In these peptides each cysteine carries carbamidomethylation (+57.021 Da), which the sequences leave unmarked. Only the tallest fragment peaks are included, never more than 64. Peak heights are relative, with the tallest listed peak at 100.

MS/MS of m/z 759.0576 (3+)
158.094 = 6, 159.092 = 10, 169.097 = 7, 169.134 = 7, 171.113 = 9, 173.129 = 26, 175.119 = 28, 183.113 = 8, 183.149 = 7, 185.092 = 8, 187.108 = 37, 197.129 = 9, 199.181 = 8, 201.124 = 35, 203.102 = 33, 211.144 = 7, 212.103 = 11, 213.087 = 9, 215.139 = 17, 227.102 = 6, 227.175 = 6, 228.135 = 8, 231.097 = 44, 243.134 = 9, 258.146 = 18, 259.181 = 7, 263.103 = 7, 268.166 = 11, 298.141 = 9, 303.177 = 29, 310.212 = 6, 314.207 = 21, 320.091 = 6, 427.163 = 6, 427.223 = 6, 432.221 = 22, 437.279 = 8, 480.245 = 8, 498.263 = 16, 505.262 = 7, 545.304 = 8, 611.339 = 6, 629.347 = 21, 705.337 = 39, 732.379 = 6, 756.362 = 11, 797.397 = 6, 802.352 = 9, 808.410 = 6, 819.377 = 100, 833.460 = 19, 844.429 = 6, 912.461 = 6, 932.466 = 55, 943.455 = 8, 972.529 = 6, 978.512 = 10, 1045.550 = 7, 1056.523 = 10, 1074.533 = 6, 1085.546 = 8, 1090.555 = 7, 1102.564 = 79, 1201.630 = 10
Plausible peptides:
* TELTALGTTDAVGLLNCLEQR [confident, 99%]
Elemental formula: C95H163N27O35S | Error: -0.7 ppm | Bond coverage: 12 of 20 | Protein: A-kinase anchor protein 9 (AKAP9, Q99996) | Location: 3047-3067 | Species: Homo sapiens | Precursor neutral mass: 2274.151 Da | Order not fixed by the main ion series: T1-E2, L3-L6, G7-A11
Assigned peaks: y6 at 819.377, y9 at 1102.564, y7 at 932.466, b2 at 231.097, y5 at 705.337, a2 at 203.102, y2 at 303.177, y1 at 175.119, y3 at 432.221, b6 at 629.347, int(LT) at 215.139, b5-H2O at 498.263, y10 at 1201.630, b11-H2O at 1056.523, int(LT-H2O) at 197.129, y6-NH3 at 802.352, int(LG) at 171.113, b2-H2O at 213.087, int(EL) at 243.134, int(LN) at 228.135, int(LL-CO) at 199.181, y9-NH3 at 1085.546, y4 at 545.304, y8 at 1045.550, y1-NH3 at 158.094, int(LL) at 227.175, b11 at 1074.533, b6-H2O at 611.339, b4-H2O at 427.223

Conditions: Species sampled: Homo sapiens. Conditions of this sample: material: colon mucosa biopsy (sigmoid); clinical group: healthy control; method: nanoLC C18, Q Exactive Plus, positive DDA, label-free. enzyme=trypsin. The method of fragmentation was HCD.